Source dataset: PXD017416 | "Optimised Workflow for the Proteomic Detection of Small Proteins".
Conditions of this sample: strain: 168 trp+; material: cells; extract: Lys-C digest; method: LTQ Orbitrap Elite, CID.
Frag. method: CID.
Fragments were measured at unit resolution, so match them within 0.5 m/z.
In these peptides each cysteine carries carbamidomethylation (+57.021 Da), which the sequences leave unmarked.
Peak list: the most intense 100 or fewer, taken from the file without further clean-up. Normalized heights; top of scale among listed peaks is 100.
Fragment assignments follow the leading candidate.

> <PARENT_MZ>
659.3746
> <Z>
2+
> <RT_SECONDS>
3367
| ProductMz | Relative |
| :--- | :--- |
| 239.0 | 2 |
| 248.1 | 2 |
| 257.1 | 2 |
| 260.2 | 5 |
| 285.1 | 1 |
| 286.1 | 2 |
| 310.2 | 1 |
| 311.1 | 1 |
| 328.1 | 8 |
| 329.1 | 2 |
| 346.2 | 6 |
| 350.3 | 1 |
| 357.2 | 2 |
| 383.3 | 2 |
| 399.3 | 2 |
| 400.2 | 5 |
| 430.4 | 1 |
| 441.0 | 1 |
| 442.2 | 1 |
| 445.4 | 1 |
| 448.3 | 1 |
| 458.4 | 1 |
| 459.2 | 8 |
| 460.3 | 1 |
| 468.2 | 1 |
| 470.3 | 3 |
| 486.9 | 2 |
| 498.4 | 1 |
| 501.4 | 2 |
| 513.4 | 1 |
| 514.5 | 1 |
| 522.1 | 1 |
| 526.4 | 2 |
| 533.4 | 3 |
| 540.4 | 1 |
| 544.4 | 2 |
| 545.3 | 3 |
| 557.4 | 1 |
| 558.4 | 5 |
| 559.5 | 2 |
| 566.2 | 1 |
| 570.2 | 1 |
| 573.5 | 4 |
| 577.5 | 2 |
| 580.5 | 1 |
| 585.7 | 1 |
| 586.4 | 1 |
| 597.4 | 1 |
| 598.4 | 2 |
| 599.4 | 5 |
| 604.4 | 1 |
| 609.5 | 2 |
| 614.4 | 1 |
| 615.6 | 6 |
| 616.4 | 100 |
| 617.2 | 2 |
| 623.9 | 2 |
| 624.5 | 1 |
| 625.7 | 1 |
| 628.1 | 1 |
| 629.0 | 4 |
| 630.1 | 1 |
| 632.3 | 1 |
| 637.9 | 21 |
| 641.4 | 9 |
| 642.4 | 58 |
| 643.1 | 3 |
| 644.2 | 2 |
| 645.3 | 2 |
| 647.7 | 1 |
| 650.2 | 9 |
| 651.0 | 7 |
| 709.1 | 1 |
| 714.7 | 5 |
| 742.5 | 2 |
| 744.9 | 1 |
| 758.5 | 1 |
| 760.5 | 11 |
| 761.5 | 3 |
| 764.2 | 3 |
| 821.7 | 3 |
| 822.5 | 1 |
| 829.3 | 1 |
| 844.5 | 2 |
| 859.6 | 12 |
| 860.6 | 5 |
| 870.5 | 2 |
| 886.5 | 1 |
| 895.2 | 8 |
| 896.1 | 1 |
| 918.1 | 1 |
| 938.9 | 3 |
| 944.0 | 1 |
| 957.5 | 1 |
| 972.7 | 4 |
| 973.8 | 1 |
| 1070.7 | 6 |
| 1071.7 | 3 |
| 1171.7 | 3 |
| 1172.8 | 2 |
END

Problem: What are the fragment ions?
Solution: 859.6 = y8; 760.5 = y7; 650.2 = parent-H2O 2+; 328.1 = b4-H2O; 459.2 = b5; 1070.7 = b11; 346.2 = b4; 860.6 = y8 isotope; 558.4 = b6; 972.7 = y9; 1171.7 = b12; 761.5 = y7 isotope; 1071.7 = b11 isotope; 609.5 = y12 2+; 248.1 = y2; 257.1 = b3-H2O; 559.5 = b6 isotope; 1172.8 = b12 isotope; 460.3 = b5 isotope; 973.8 = y9 isotope

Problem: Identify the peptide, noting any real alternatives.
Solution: [Carbamyl]-GSSAIVVGRSITK (confidence 85%)

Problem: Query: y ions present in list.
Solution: y2, y7, y8, y9 and y12.

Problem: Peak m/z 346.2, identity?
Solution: The signal at m/z 346.2 is annotated b4: the first 4 residues (GSSA), charge 1+.